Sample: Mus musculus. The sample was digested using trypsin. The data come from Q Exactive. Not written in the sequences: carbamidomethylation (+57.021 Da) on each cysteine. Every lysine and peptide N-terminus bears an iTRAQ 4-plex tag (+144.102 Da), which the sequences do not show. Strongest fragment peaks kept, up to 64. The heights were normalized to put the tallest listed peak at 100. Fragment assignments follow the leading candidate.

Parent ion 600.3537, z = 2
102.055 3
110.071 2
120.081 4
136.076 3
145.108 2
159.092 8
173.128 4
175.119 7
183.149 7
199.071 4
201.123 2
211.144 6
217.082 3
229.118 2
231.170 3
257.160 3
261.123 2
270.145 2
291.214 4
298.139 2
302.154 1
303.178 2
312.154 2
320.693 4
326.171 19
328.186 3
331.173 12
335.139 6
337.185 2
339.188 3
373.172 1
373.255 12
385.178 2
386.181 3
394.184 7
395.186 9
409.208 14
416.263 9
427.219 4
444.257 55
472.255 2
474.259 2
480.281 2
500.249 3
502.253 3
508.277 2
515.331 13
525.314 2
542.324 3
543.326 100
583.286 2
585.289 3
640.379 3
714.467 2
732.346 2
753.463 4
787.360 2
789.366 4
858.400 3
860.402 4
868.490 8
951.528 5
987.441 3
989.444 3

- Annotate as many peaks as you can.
  - 231.170: y2 +VL
- 331.173: b2 +GE
- 444.257: b3 +L
- 543.326: b4 +V
- 640.379: b5 +P
- 753.463: b6 +L
- 868.490: b7 +D
- 542.324: y5-18
- 525.314: b4-18
- 951.528: b8-18
- 303.178: a2
- 416.263: a3
- 515.331: a4
- 173.128: internal-TV-28
- 183.149: internal-PL-28
- 199.071: internal-DT-18
- 201.123: internal-TV
- 211.144: internal-PL
- 217.082: internal-DT
- 229.118: internal-LD
- 326.171: internal-PLD
- 427.219: internal-PLDT
- 102.055: immonium E
- 145.108: whole tag

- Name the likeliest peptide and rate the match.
  GELVPLDTVL (99%)

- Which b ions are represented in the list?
  b2, b3, b4, b5, b6 and b7.

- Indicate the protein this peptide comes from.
  Adenylate kinase isoenzyme 1 (Ak1, Q9R0Y5), residues 64 to 73.

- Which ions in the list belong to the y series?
  y2.

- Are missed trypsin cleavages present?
  No missed cleavages.